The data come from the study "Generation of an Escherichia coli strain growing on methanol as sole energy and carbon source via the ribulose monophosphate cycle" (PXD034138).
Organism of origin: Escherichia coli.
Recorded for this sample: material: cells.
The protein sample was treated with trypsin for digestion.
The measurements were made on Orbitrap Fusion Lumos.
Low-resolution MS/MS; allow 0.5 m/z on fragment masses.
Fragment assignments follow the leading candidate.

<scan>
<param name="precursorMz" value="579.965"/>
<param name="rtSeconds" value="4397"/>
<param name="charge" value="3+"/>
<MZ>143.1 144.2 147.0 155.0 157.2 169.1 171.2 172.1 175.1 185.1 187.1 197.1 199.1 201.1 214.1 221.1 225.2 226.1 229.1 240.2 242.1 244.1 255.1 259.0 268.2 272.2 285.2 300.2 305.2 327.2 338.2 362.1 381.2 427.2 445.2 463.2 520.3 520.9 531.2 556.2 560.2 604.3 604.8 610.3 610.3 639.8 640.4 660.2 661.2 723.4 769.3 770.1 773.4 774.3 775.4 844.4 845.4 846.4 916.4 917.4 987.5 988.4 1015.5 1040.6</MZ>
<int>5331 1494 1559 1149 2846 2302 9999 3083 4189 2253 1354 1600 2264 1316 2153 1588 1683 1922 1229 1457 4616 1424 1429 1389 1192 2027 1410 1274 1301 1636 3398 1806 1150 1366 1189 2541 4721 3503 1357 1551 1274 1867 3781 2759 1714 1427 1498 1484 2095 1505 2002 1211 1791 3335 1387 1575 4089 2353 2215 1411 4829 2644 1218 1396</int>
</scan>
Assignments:
mz,ion
147.0,y1 +K
305.2,y3 +TG
362.1,y4 +G
463.2,y5 +T
610.3,y6 +F
723.4,y7 +L
185.1,b2 +IA
300.2,b3 +D
1015.5,b9
187.1,y2-NH3
445.2,y5-H2O
773.4,b7-H2O
774.3,b7-NH3
157.2,a2
775.4,b7-NH3 13C
Suggested sequence: IADKTFDSHLFTGTGK
Estimated confidence: 99%
Not ruled out: none found
Monoisotopic mass: 1736.8733 Da | Backbone bonds with an ion: 8 of 15 | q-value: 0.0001 | Protein match: Thiazole synthase (thiG, P58263) | Location: 4-19 | Measured neutral mass: 1736.873 Da | Residues whose order the peaks leave open: I1-A2, K4-H9, T14-G15